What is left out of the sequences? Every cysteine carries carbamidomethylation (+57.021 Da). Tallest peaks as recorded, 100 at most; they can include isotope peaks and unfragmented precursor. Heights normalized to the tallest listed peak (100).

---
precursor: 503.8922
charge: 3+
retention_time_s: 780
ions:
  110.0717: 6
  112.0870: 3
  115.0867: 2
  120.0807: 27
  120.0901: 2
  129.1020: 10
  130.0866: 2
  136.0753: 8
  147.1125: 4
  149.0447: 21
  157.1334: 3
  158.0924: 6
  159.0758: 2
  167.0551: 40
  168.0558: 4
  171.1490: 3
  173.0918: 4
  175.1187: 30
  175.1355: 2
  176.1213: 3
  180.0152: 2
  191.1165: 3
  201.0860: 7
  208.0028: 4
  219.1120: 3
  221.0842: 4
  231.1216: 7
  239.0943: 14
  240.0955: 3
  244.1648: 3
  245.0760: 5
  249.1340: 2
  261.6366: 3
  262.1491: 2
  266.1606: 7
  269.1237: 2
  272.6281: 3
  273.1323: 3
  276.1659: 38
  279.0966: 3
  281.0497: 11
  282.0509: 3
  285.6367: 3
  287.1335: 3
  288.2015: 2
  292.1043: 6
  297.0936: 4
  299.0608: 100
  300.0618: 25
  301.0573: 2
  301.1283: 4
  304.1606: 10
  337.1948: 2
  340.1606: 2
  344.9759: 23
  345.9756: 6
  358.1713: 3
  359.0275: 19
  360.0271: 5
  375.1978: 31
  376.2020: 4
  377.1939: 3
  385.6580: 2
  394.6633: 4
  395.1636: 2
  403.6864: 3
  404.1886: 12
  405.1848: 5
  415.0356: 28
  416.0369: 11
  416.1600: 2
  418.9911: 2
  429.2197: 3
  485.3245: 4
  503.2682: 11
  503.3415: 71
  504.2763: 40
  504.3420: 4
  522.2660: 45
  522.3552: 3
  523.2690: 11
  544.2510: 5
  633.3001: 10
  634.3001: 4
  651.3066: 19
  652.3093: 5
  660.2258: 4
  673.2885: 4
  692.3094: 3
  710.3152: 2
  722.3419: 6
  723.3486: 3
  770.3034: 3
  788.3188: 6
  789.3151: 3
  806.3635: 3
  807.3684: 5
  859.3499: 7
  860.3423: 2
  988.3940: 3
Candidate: KHYDEDAEFAER (almost certain)
Modified residues: none
Precursor error: +1.0 ppm
Matched intensity: 31%
Cleavages seen: 10 of 11
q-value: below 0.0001
Residues the ladder does not order: K1-H2
Assignments:
  175.1187 y1
  304.1606 y2
  375.1978 y3
  522.2660 y4
  261.6366 y4^2
  651.3066 y5
  722.3419 y6
  266.1606 b2
  429.2197 b3
  544.2510 b4
  272.6281 b4^2
  673.2885 b5
  788.3188 b6
  394.6633 b6^2
  859.3499 b7
  988.3940 b8
  158.0924 y1-17
  287.1335 y2-17
  358.1713 y3-17
  633.3001 y5-18
  249.1340 b2-17
  770.3034 b6-18
  385.6580 b6-18^2
  110.0717 imm(H)
  112.0870 imm(R-17)
  120.0807 imm(F)
  136.0753 imm(Y)
  176.1213 y1 13C
  376.2020 y3 13C
  395.1636 b6^2 13C
  523.2690 y4 13C
  634.3001 y5-18 13C
  652.3093 y5 13C
  723.3486 y6 13C
  789.3151 b6 13C

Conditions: Enzyme used for proteolysis: trypsin. The fragmentation method was HCD, and the measurements were made on Q Exactive.